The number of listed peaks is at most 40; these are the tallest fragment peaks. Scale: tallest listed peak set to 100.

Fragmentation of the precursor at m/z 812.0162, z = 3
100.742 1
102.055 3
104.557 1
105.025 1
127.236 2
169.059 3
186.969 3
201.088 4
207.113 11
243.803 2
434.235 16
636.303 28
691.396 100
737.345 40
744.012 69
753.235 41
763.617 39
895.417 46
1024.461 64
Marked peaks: 102.055 (imm(E)), 201.088 (AE internal), 207.113 (a_2), 434.235 (y_4), 636.303 (y_6), 737.345 (y_7), 895.417 (y_9), 1024.461 (y_10)
Leading candidate: SFSM[Oxidation]GTPREESNAEASTSDASTR (60%); else something unlisted (40%)

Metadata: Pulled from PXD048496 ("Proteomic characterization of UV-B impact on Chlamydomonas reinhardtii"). Material from Chlamydomonas reinhardtii was analysed. Cleaved with trypsin. Instrument used: Q Exactive HF.